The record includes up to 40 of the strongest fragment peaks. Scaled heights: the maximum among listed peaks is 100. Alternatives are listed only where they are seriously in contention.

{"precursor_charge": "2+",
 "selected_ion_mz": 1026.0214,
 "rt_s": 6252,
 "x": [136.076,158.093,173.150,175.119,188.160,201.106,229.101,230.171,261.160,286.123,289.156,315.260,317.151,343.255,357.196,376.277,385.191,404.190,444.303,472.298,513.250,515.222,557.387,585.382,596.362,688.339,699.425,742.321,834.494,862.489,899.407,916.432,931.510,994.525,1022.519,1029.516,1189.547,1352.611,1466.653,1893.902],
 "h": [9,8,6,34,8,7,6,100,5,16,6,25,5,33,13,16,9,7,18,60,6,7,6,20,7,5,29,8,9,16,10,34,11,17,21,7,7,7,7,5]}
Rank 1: [TMT6plex]-LELNYC[Carbamidomethyl]IPMGVQGGDR
Reliability: near certain, 99%
Lower-ranked matches: none found
PTMs: a TMT 6/10/11-plex tag on the N-terminus and carbamidomethylation on C6; Chemical formula: C85[13C]4H144N23[15N]O27S2; Calculated mass: 2050.0179 Da; Error: +5.1 ppm; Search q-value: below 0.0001; Protein match: Sorting and assembly machinery component 50 homolog (Samm50, Q8BGH2); Organism: Mus musculus; Measured neutral mass: 2050.028 Da
Matched peaks:
136.076 → Imm-Y
158.093 → y1-NH3
175.119 → y1
201.106 → int(PM-CO)
229.101 → int(PM)
230.171 → whole tag
286.123 → int(PMG)
315.260 → a1
343.255 → b1
385.191 → int(PMGV)
404.190 → y4
444.303 → a2
472.298 → b2
513.250 → int(PMGVQ)
515.222 → y5-NH3
557.387 → a3
585.382 → b3
688.339 → y7
699.425 → b4
834.494 → a5
862.489 → b5
899.407 → y9-NH3
916.432 → y9
994.525 → a6
1022.519 → b6
1029.516 → y10
1189.547 → y11
1352.611 → y12
1466.653 → y13

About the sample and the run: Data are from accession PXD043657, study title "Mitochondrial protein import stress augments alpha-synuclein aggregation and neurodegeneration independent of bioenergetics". Derived from Mus musculus. Sample details: material: spinal cord, Triton X-100 insoluble fraction; extract: 0.5% Triton X-100 insoluble fraction. Protein cleavage by trypsin. Run on Orbitrap Fusion Lumos.